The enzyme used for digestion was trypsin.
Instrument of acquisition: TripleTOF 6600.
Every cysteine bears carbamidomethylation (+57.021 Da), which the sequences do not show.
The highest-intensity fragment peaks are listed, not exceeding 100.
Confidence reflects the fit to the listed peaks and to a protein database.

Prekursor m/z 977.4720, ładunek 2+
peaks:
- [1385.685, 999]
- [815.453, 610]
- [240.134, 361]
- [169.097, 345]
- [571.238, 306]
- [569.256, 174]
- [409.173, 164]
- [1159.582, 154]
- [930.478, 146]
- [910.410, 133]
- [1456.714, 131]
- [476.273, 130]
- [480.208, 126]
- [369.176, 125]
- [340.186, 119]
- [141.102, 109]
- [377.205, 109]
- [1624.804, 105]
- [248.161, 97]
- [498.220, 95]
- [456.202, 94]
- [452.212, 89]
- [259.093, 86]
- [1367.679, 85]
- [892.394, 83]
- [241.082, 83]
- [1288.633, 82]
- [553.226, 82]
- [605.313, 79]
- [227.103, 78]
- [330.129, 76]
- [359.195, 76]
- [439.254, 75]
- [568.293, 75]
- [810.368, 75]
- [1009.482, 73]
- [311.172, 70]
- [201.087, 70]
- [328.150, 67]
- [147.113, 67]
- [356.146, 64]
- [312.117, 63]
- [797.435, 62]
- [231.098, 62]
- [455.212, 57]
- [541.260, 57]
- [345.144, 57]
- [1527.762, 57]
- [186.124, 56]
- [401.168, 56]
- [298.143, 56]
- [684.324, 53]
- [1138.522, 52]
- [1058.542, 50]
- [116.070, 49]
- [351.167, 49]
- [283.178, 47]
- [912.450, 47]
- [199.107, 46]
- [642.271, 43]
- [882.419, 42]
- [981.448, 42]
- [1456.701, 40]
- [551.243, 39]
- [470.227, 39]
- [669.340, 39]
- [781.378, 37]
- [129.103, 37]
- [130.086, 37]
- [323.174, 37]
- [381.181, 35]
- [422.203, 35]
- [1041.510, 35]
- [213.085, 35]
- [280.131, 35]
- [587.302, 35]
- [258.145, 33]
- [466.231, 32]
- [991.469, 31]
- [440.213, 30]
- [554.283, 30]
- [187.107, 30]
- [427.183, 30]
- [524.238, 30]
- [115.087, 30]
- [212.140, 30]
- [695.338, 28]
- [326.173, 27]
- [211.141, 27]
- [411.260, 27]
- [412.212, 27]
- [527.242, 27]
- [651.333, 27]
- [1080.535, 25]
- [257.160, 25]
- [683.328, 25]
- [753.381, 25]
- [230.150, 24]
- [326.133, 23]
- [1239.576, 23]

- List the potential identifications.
  EEAPAAPETQDPLEVETK
Certainty: 0.99

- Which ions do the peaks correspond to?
  129.103	y1-H2O
130.086	y1-NH3
141.102	AP-CO internal
147.113	y1
169.097	AP internal
199.107	PE-CO internal
201.087	EA internal
213.085	DP internal
227.103	PE internal
230.150	y2-H2O
231.098	a2
240.134	APA internal
241.082	b2-H2O
248.161	y2
259.093	b2
311.172	APAA internal
312.117	b3-H2O
326.173	DPL internal
328.150	PET internal
330.129	b3
340.186	PLE internal
359.195	y3-H2O
369.176	EAPA internal
377.205	y3
409.173	b4-H2O
427.183	b4
439.254	PLEV internal
455.212	DPLE internal
466.231	PAAPE internal
470.227	a5
476.273	y4
480.208	b5-H2O
498.220	b5
541.260	a6
551.243	b6-H2O
569.256	b6
571.238	PETQD internal
587.302	y5-H2O
605.313	y5
797.435	y7-H2O
815.453	y7
930.478	y8
1041.510	y9-NH3
1058.542	y9
1159.582	y10
1288.633	y11
1367.679	y12-H2O
1385.685	y12
1456.714	y13
1527.762	y14
1624.804	y15

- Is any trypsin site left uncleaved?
  It has none.

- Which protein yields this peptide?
  Uncharacterized protein LOC101494711 (LOC101494711, O65742), residues 67 to 84.